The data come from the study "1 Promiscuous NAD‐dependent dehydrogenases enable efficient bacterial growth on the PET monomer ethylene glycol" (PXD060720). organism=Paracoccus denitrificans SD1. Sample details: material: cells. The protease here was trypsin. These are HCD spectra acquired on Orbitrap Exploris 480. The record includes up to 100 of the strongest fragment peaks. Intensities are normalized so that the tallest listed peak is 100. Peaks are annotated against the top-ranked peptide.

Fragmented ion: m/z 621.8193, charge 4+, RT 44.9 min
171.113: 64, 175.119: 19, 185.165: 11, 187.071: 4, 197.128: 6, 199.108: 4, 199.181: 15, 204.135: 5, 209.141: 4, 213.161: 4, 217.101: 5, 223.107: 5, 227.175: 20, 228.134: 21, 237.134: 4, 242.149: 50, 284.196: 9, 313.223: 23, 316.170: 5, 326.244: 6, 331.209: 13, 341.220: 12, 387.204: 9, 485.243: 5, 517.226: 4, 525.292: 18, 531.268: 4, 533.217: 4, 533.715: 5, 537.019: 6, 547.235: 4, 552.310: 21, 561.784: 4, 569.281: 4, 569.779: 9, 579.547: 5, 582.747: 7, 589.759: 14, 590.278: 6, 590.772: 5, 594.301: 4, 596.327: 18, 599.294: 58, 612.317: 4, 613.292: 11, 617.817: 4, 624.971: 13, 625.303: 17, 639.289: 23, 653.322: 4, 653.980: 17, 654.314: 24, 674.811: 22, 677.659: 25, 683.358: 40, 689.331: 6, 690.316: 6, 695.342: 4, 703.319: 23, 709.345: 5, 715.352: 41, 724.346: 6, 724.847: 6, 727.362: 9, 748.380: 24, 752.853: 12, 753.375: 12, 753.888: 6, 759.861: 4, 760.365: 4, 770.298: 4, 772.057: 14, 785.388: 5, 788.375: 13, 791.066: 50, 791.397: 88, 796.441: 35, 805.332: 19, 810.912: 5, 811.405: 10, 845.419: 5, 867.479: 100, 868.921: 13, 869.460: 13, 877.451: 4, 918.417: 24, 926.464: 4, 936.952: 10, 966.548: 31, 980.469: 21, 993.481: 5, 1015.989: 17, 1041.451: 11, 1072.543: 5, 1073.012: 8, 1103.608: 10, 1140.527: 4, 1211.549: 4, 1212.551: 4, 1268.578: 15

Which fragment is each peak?
171.113: b2, 175.119: y1, 185.165: VL-28 internal, 209.141: HV-28 internal, 213.161: VL internal, 228.134: GAV internal, 237.134: HV internal, 242.149: b3, 284.196: AVL internal, 313.223: a4, 331.209: y3, 341.220: b4, 525.292: y5, 552.310: y11(2+), 596.327: y6, 624.971: y18(3+), 625.303: y18(3+) M+1, 653.980: y19(3+), 654.314: y19(3+) M+1, 677.659: y20(3+), 683.358: y7, 715.352: y21(3+), 748.380: y22(3+), 759.861: b15(2+), 760.365: b15(2+) M+1, 772.057: y23(3+), 791.066: y24(3+), 791.397: y24(3+) M+1, 796.441: y8, 810.912: y16(2+), 867.479: y9, 936.952: y18(2+), 966.548: y10, 980.469: y19(2+), 1015.989: y20(2+), 1103.608: y11

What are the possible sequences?
#1 LGAVLASHDDTTAEHVALSAGHGVR | 0.99
Another precursor seems to contribute: LLVIDGEEEAR (2+), giving 227.175: b2, 326.244: b3, 805.332: y7, 869.460: b8, 918.417: y8